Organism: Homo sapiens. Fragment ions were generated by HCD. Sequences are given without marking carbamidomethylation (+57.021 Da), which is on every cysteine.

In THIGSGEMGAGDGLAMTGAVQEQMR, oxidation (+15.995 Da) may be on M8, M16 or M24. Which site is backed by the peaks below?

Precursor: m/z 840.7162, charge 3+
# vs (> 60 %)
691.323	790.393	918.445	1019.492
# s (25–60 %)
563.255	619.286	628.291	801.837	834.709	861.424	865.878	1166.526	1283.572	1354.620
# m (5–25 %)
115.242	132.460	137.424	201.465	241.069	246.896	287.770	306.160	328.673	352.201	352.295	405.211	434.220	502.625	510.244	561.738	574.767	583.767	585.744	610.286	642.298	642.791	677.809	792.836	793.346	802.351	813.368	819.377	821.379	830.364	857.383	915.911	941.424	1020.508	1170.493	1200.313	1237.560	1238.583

The modification is placed on M16, which gives THIGSGEMGAGDGLAM(ox)TGAVQEQMR. Evidence: y11++ at 619.286, y10+ at 1166.526 and b14+ at 1283.572. Fits M16. Does not fit M8. Compatible with y5+ at 691.323, y8+ at 918.445 and y9+ at 1019.492: M16. Not compatible: M24.

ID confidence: 0.99
Fragment ions: 306.160 = y2+, 352.201 = b3+, 434.220 = y3+, 510.244 = y9++, 563.255 = y4+, 574.767 = y10-H2O++, 583.767 = y10++, 585.744 = b13++, 610.286 = y11-H2O++, 619.286 = y11++, 642.298 = b14++, 677.809 = b15++, 691.323 = y5+, 790.393 = y6+, 792.836 = b17-H2O++, 801.837 = b17++, 813.368 = b8+, 830.364 = b18++, 834.709 = parent-H2O+++, 861.424 = y7+, 865.878 = b19++, 918.445 = y8+, 941.424 = b10+, 1019.492 = y9+, 1166.526 = y10+, 1170.493 = b13+, 1237.560 = y11+, 1283.572 = b14+, 1354.620 = b15+